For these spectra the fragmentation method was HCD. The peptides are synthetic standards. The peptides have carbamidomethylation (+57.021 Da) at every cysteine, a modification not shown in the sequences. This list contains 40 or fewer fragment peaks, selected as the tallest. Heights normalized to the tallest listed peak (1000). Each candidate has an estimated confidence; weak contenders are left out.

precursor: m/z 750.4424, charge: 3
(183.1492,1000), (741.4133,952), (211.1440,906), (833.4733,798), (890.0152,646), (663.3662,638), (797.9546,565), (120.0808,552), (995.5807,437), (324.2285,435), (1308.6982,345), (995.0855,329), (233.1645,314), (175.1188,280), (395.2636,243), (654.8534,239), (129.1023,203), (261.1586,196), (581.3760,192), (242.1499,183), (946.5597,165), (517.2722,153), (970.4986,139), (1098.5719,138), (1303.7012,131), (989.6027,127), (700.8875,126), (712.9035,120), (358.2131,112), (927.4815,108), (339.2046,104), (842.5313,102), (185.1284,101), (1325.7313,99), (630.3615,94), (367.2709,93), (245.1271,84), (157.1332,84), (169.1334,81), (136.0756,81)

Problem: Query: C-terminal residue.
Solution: That is arginine (R).

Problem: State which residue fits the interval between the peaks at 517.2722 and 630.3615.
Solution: gap=113.0893; residue=leucine or isoleucine (L/I); residue mass=113.0841

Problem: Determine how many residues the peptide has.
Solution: The peptide has 21 residues.

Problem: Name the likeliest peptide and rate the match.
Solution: LFPLLALGVPLQSNRLGPTSR
Probability: 99%
Close rivals: -

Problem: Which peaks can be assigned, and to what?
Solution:
ion	m/z
y1	175.1188
y5	517.2722
y6	630.3615
y12	1325.7313
y12(2+)	663.3662
y13(2+)	712.9035
y14(2+)	741.4133
y15(2+)	797.9546
y16(2+)	833.4733
y17(2+)	890.0152
y18(2+)	946.5597
y19(2+)	995.0855
b2	261.1586
b3	358.2131
y2-17	245.1271
y9-17	970.4986
y10-17	1098.5719
y12-17	1308.6982
y12-17(2+)	654.8534
a2	233.1645
int LA-28	157.1332
int PL-28	183.1492
int LA	185.1284
int PL	211.1440
int LQ	242.1499
int PLL	324.2285
int PLQ	339.2046
int PLLA	395.2636
Imm-F	120.0808
y19(2+) iso1	995.5807